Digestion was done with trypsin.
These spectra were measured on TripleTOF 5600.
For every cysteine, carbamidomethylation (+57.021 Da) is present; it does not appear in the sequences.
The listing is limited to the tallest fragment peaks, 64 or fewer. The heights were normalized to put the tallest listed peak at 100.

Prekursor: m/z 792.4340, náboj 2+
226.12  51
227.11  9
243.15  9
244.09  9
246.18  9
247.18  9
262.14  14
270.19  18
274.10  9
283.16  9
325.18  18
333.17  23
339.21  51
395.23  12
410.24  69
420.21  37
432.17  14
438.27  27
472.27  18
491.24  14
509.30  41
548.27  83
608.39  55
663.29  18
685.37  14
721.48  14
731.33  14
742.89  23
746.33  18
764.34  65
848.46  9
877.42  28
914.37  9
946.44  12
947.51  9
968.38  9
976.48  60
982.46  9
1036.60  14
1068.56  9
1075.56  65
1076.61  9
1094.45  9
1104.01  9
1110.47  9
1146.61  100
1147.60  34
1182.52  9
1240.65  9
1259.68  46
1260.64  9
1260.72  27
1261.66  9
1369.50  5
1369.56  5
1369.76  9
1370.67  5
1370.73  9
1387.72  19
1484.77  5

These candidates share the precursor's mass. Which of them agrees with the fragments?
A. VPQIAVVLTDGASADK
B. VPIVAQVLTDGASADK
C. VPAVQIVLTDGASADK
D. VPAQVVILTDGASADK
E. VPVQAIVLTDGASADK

VPQIAVVLTDGASADK (A). A count of matched b and y ions gives 17 for A, 12 for B, 12 for C, 10 for D and 12 for E.

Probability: 99%
Ions assigned: 1146.61 -> y12 | 548.27 -> y6 | 410.24 -> int PQIA | 764.34 -> y8 | 1075.56 -> y11 | 976.48 -> y10 | 608.39 -> b6 | 226.12 -> int PQ | 1259.68 -> y13 | 420.21 -> y4 | 877.42 -> y9 | 438.27 -> b4 | 742.89 -> y15^2 | 1387.72 -> y14 | 325.18 -> b3 | 663.29 -> y7 | 746.33 -> y8-H2O | 1036.60 -> b10 | 262.14 -> y2 | 491.24 -> y5 | 685.37 -> y14-H2O^2 | 1369.76 -> y14-H2O | 244.09 -> int DGA | 274.10 -> int TDG | 1076.61 -> b11-NH3 | 1370.73 -> y14-NH3 | 1484.77 -> y15